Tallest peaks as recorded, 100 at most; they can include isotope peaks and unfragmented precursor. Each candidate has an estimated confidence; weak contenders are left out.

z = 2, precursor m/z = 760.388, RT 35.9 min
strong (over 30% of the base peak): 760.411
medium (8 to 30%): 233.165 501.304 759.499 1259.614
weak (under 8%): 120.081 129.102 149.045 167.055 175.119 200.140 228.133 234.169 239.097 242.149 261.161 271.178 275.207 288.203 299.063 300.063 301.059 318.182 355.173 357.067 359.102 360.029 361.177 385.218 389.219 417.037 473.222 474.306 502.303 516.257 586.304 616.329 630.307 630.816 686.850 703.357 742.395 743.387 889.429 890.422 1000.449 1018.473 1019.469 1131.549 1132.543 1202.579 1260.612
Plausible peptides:
* FIGALEGESDPEKK (prob. 99%)
PTMs: none
Chemical formula: C67H106N16O24
Share of listed intensity explained: 33%
Protein: GMP synthase [glutamine-hydrolyzing] (guaA, Q577H0)
Residues: 289-302
Species: Brucella abortus
Observed mass: 1518.761 Da
Residues the ladder does not order: G7-E8, P11-E12
Annotation: immonium F = 120.081; y1-H2O = 129.102; a2 = 233.165; a2 M+1 = 234.169; internal-IGA = 242.149; b2 = 261.161; y2 = 275.207; b3 = 318.182; b4 = 389.219; y4 = 501.304; y4 M+1 = 502.303; y5 = 616.329; y12²⁺ = 630.307; y13²⁺ = 686.850; y6 = 703.357; y8 = 889.429; y9-H2O = 1000.449; y9 = 1018.473; y9 M+1 = 1019.469; y10 = 1131.549; y10 M+1 = 1132.543; y11 = 1202.579; y12 = 1259.614; y12 M+1 = 1260.612

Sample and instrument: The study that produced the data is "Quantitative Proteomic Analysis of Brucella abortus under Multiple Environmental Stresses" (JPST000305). Biological source: Brucella abortus. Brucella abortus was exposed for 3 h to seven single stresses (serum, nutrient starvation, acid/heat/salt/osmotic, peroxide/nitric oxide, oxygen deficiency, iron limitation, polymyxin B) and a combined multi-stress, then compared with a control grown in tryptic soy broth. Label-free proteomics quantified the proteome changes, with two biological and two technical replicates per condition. The proteins underwent trypsin digestion. The spectra were recorded on Q Exactive.